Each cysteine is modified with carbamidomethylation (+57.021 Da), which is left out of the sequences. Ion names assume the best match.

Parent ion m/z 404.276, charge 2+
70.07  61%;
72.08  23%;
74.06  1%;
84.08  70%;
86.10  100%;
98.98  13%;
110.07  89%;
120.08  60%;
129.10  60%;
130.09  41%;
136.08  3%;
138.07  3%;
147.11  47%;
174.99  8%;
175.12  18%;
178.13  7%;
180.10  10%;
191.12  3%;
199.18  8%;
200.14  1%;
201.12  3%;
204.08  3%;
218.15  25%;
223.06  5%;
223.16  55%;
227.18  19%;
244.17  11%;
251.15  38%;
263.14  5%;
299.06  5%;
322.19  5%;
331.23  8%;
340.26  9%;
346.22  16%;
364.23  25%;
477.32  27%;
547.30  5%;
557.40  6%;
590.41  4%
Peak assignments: 84.08 [immonium K-NH3]; 86.10 [immonium L/I]; 110.07 [immonium H]; 129.10 [y1-H2O]; 130.09 [y1-NH3]; 147.11 [y1]; 199.18 [internal II-CO]; 200.14 [y2-H2O]; 201.12 [y2-NH3]; 218.15 [y2]; 223.16 [a2]; 227.18 [internal II]; 251.15 [b2]; 331.23 [y3]; 340.26 [internal IIL]; 346.22 [b3-H2O]; 364.23 [b3]; 477.32 [b4]; 557.40 [y5]; 590.41 [b5]
Assignment: HIILLAK - 99%
PTMs: none; Elemental formula: C39H70N10O8; Intensity explained: 72%; Bonds covered: 5 of 6; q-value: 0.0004

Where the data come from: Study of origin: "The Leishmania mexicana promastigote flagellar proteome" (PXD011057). Source species: Leishmania mexicana MHOM/GT/2001/U1103. Digestion protease: trypsin. MS/MS acquired on Q Exactive.